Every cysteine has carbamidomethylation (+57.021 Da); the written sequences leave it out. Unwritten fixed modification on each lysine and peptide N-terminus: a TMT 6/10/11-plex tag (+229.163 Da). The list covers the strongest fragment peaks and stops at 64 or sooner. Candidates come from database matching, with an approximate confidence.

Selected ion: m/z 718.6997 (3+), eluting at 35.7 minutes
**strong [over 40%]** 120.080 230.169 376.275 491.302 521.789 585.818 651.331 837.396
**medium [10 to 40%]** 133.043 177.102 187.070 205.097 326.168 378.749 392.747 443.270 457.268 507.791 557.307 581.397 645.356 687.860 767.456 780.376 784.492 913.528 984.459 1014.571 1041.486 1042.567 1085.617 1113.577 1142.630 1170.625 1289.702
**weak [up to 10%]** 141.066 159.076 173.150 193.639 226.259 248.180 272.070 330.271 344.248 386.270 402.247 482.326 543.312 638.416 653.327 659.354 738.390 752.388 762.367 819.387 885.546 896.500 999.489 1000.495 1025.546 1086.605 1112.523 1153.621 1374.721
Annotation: y1 (376.275), y2 (491.302), y3 (651.331), y3^2+ (326.168), y4 (780.376), y5 (837.396), y6 (984.459), y7 (1041.486), y8 (1112.523), b1 (386.270), b1^2+ (193.639), b5 (784.492), b5^2+ (392.747), b6 (913.528), b6^2+ (457.268), b7 (1042.567), b7^2+ (521.789), b8^2+ (557.307), b9 (1170.625), b9^2+ (585.818), b10^2+ (659.354), b11 (1374.721), b11^2+ (687.860), b12^2+ (752.388), y4-H2O (762.367), y5-H2O (819.387), b2-NH3 (482.326), b3-NH3 (581.397), b4-NH3 (638.416), b5-NH3 (767.456), b6-NH3 (896.500), b7-NH3 (1025.546), a7 (1014.571), a9 (1142.630), GE-CO internal (159.076), GF-CO internal (177.102), GE internal (187.070), GF internal (205.097), imm(F) (120.080), imm(C(cam)) (133.043), tag ion (230.169)
Peptide call: RLVGEEEAGFGECDK (0.99)
Modifications: only the fixed ones
Molecular formula: C86[13C]8H150N22[15N]2O31S
Precursor mass error: -2.6 ppm
Share of listed intensity explained: 81%
Bond coverage: 11 of 14
From protein: Endonuclease domain-containing 1 protein (ENDOD1, O94919)
Neutral mass: 2153.077 Da

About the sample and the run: The sample was sourced from Homo sapiens. Sample conditions: strain: SaOS-2; material: osteosarcoma cells; tmt mix: MST4 overexpression and empty vector control, three replicates each. The digesting enzyme was trypsin. Setup: Orbitrap Fusion, HCD.